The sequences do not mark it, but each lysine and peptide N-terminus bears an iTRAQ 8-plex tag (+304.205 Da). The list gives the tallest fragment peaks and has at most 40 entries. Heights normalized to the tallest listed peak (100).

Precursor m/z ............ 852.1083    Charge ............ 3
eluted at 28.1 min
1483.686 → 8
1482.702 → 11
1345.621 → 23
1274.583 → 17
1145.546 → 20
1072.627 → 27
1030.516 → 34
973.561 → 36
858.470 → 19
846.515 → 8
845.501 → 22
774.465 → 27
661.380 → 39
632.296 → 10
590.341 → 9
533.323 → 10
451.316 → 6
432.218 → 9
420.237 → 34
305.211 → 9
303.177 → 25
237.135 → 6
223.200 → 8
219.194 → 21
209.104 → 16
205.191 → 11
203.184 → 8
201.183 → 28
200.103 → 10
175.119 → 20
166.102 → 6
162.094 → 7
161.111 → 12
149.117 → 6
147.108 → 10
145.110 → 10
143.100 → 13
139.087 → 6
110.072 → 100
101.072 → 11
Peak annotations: 175.119 -> y1, 303.177 -> y2, 432.218 -> y3, 632.296 -> y5, 858.470 -> y7, 1030.516 -> y9, 1145.546 -> y10, 1274.583 -> y11, 1345.621 -> y12, 420.237 -> b1, 533.323 -> b2, 590.341 -> b3, 661.380 -> b4, 774.465 -> b5, 845.501 -> b6, 973.561 -> b7, 1072.627 -> b8, 200.103 -> int AQ, 209.104 -> int HA, 237.135 -> int VH, 101.072 -> Q immonium, 110.072 -> H immonium, 305.211 -> intact tag
Ranked matches:
* DLGAIAQVHAEN[Deamidated]GDIIAEEQR	0.99
PTMs: deamidation on N12
Molecular formula: C101[13C]7H176N31[15N]O39
Theoretical neutral mass: 2553.2978 Da
Error: +2.1 ppm
Cleavages seen: 17 of 20
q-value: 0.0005
Protein's organism: Acanthochromis polyacanthus
Precursor neutral mass: 2553.303 Da
Residues whose order the peaks leave open: G13-D14, A17-E18

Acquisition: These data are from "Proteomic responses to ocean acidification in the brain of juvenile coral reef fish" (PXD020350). Origin (species): Acanthochromis polyacanthus. The sample: material: whole brain; time: juvenile, 5 weeks old; extract: protein, tryptic peptides, SCX fractionated; mixed channels: control and elevated CO2 (short-term, long-term, inter-generational) for sensitive and tolerant parental phenotypes. Protease for the digest: trypsin. Tandem mass spectra were obtained on Q Exactive HF.